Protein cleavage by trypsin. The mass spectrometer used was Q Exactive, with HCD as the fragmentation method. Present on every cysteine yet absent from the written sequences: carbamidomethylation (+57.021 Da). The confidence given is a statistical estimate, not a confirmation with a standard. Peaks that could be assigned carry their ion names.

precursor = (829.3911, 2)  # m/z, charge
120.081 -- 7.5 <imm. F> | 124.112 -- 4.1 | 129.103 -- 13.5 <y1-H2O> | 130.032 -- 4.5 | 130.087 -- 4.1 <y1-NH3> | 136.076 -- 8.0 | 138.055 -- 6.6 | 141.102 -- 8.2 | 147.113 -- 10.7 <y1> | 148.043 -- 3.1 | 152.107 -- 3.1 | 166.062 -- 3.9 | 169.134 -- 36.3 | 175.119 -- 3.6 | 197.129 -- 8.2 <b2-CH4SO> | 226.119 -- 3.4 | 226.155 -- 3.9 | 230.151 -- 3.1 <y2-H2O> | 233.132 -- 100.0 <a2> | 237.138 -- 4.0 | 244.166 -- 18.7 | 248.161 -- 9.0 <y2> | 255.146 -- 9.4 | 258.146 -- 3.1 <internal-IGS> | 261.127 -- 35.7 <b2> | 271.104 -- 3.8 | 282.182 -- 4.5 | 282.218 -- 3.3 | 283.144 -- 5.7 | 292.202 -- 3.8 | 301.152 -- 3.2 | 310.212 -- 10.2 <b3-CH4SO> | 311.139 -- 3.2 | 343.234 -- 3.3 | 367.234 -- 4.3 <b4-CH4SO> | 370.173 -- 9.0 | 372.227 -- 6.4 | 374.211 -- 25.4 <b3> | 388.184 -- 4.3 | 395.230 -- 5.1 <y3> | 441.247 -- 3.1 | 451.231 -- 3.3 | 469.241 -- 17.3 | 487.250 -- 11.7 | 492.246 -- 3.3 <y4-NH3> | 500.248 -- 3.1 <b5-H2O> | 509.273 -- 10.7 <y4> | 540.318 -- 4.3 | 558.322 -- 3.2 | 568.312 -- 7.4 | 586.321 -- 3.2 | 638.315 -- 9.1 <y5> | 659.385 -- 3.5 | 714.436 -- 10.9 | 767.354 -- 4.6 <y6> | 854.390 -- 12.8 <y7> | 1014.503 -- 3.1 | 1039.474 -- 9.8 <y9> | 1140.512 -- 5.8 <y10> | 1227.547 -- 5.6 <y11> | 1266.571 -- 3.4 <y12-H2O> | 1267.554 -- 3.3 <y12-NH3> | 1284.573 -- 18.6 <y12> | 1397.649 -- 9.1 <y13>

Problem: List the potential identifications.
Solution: {"M(ox)IIGSTGQSEENFTK": "almost certain, 99%"}

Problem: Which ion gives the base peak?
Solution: The identity of the m/z 233.132 peak is a2: the first 2 residues (MI), charge 1+, minus CO.

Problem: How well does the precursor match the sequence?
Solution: From the calculated m/z, 829.3905, an error of +0.7 ppm follows.

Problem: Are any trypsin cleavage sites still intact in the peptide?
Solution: No site was missed.